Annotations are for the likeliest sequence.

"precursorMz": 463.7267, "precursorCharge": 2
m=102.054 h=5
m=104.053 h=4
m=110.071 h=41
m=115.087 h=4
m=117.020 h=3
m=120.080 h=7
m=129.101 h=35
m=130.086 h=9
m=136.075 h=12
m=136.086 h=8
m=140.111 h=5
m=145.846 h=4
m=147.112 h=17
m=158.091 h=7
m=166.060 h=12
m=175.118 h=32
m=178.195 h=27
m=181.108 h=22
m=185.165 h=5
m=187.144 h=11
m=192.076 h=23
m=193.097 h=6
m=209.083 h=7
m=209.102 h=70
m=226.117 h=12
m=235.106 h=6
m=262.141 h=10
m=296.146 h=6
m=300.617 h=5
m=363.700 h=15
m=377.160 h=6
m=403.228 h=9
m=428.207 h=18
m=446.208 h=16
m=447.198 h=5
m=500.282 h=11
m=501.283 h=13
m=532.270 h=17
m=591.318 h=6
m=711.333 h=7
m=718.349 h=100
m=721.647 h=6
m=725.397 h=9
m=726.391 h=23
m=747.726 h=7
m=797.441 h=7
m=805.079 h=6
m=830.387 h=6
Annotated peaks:
- y1 +R, 175.118
- y3 +VE, 403.228
- y4 +E, 532.270
- y5 +W, 718.349
- y6++ +H, 428.207
- b2 +AH, 209.102
- y1-NH3, 158.091
- a2, 181.108
- imm(E), 102.054
- imm(H), 110.071
Candidates:
* AHWEVER	0.99
PTMs: none; Molecular formula: C41H59N13O12; Precursor mass error: -1.9 ppm; Intensity explained: 46%; Bonds covered: 5 of 6; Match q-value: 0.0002; Measured neutral mass: 925.439 Da; Order taken from the database: V5-E6

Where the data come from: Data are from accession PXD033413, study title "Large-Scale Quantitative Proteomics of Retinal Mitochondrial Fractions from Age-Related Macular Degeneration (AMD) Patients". Taxonomy: Homo sapiens. Sample details: material: retinal pigment epithelium, organelle-enriched fraction; clinical group: no AMD (Minnesota Grading System stage 1). Peptides were produced with trypsin as the protease. Data acquired on Orbitrap Fusion Lumos.